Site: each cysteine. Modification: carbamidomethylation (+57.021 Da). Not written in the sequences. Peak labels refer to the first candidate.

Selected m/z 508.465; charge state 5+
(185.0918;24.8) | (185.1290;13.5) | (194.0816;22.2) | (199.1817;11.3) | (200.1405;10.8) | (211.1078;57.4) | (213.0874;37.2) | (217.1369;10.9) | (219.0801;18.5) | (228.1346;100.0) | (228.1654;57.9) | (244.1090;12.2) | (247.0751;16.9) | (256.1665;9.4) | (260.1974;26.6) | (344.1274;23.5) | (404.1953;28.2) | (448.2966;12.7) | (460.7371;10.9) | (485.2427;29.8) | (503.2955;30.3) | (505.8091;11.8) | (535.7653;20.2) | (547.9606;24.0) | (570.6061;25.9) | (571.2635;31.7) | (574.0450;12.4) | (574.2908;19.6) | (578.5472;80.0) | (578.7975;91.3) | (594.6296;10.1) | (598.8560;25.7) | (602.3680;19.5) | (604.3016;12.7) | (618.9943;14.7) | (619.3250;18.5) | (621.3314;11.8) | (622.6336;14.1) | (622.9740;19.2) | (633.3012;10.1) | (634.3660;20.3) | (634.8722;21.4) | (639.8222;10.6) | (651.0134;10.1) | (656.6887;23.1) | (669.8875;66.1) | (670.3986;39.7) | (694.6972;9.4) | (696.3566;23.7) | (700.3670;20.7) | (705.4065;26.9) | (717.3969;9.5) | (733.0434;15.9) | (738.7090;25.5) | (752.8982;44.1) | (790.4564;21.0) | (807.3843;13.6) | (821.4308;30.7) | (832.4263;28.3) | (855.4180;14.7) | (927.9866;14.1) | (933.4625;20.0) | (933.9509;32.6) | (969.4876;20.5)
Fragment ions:
* 260.1974 = y(2) +LK
* 503.2955 = y(4) +GW
* 602.3680 = y(5) +V
* 717.3969 = y(6) +D
* 832.4263 = y(7) +D
* 969.4876 = y(8) +H
* 485.2427 = y(8)^2
* 535.7653 = y(9)^2 +T
* 604.3016 = y(10)^2 +H
* 639.8222 = y(11)^2 +A
* 696.3566 = y(12)^2 +L
* 752.8982 = y(13)^2 +L
* 821.4308 = y(14)^2 +H
* 547.9606 = y(14)^3
* 927.9866 = y(16)^2 +NV
* 618.9943 = y(16)^3
* 656.6887 = y(17)^3 +L
* 700.3670 = y(18)^3 +M
* 738.7090 = y(19)^3 +D
* 228.1346 = b(2) +VQ
* 571.2635 = b(5) +PDM
* 574.2908 = b(10)^2
* 211.1078 = b(2)-17
* 200.1405 = a(2)
* 185.0918 = int. PD-28
* 185.1290 = int. LA
* 213.0874 = int. PD
* 219.0801 = int. DM-28
* 244.1090 = int. GW
* 247.0751 = int. DM
* 344.1274 = int. PDM
* 619.3250 = y(16)^3 M+1
Top candidate: VQPDMLNVHLLAHTHDDVGWLK
Match confidence: confident
Chemical formula: C114H176N32O32S
Explained intensity: 51%
Backbone bonds with an ion: 17 of 21
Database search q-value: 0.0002
Protein's organism: Equus caballus
Neutral mass: 2537.289 Da
Residues the ladder does not order: V1-Q2, N7-V8, G19-W20, L21-K22

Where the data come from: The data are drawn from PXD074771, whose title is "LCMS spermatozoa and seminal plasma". This one is from Equus caballus. Protein cleavage by trypsin. Instrument: Q Exactive HF, HCD.